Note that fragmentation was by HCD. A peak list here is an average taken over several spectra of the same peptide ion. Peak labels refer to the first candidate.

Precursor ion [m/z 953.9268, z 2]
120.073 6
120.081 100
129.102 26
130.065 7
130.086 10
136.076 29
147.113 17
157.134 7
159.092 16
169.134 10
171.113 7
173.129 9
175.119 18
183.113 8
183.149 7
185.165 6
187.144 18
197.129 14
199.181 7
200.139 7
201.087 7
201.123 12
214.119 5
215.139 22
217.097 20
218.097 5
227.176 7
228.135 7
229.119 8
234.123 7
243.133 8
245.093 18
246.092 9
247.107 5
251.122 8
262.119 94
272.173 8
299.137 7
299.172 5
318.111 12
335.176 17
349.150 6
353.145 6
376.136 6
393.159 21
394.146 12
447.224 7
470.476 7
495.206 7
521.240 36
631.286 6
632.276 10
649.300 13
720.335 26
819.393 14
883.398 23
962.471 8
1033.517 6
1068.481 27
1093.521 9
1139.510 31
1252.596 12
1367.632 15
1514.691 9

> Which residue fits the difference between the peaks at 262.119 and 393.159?
A residue mass of 131.040, that of methionine (M), matches the observed gap of 131.040.

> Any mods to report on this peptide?
Negative.

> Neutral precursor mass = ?
It comes to 1905.839 Da, via (m/z − 1.00728) × 2.

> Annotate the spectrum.
147.113 y1 +K | 335.176 y3 +GM | 521.240 y5 +GE | 649.300 y6 +Q | 720.335 y7 +A | 883.398 y8 +Y | 1068.481 y10 +NA | 1139.510 y11 +A | 1252.596 y12 +L | 1367.632 y13 +D | 1514.691 y14 +F | 262.119 b2 +FN | 393.159 b3 +M | 129.102 y1-H2O | 130.086 y1-NH3 | 631.286 y6-H2O | 632.276 y6-NH3 | 245.093 b2-NH3 | 376.136 b3-NH3 | 234.123 a2 | 201.123 internal-DL-CO | 218.097 internal-NM-CO | 229.119 internal-DL | 246.092 internal-NM | 299.172 internal-LAN | 318.111 internal-EGM | 349.150 internal-NAY | 394.146 internal-MFD | 447.224 internal-FDLA | 120.081 F immonium | 136.076 Y immonium

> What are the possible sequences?
FNMFDLANAYAQGEGMK, firm

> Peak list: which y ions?
y1, y3, y5, y6, y7, y8, y10, y11, y12, y13 and y14.